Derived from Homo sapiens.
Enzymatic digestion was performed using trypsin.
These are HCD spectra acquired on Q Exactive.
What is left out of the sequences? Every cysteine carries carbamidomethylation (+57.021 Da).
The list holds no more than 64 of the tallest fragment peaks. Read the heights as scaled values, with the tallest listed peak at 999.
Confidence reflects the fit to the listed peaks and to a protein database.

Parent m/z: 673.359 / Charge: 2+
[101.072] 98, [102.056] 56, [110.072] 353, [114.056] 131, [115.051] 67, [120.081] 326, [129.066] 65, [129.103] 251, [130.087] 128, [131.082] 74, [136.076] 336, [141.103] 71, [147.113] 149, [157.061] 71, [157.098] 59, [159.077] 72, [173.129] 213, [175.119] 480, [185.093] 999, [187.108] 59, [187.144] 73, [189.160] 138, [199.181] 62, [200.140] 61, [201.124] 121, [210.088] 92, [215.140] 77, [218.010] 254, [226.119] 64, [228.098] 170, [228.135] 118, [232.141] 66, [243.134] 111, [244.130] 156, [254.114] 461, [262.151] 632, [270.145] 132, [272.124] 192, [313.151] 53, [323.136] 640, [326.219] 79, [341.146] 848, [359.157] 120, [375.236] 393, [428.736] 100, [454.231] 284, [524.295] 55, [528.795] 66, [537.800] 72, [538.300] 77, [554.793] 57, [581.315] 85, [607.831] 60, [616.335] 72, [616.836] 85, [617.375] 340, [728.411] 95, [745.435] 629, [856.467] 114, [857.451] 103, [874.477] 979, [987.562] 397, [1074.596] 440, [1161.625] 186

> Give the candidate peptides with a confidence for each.
  (ac)-AASSLEQK(gg)LSR | high

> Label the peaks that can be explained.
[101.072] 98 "imm. Q", [102.056] 56 "imm. E", [110.072] 353 "?", [114.056] 131 "b1", [115.051] 67 "?", [120.081] 326 "?", [129.066] 65 "?", [129.103] 251 "?", [130.087] 128 "?", [131.082] 74 "internal AS-28", [136.076] 336 "?", [141.103] 71 "?", [147.113] 149 "?", [157.061] 71 "?", [157.098] 59 "a2", [159.077] 72 "internal AS", [173.129] 213 "internal SL-28", [175.119] 480 "y1", [185.093] 999 "b2", [187.108] 59 "?", [187.144] 73 "?", [189.160] 138 "?", [199.181] 62 "?", [200.140] 61 "?", [201.124] 121 "internal SL", [210.088] 92 "?", [215.140] 77 "internal LE-28", [218.010] 254 "?", [226.119] 64 "?", [228.098] 170 "?", [228.135] 118 "?", [232.141] 66 "?", [243.134] 111 "internal LE", [244.130] 156 "a3", [254.114] 461 "b3-18", [262.151] 632 "y2", [270.145] 132 "?", [272.124] 192 "b3", [313.151] 53 "?", [323.136] 640 "?", [326.219] 79 "?", [341.146] 848 "b4-18", [359.157] 120 "b4", [375.236] 393 "y3", [428.736] 100 "y6-18(2+)", [454.231] 284 "b5-18", [524.295] 55 "?", [528.795] 66 "y8-18(2+)", [537.800] 72 "y8(2+)", [538.300] 77 "y8(2+) M+1", [554.793] 57 "?", [581.315] 85 "y9(2+)", [607.831] 60 "y10-18(2+)", [616.335] 72 "?", [616.836] 85 "y10(2+)", [617.375] 340 "y4", [728.411] 95 "y5-17", [745.435] 629 "y5", [856.467] 114 "y6-18", [857.451] 103 "y6-17", [874.477] 979 "y6", [987.562] 397 "y7", [1074.596] 440 "y8", [1161.625] 186 "y9"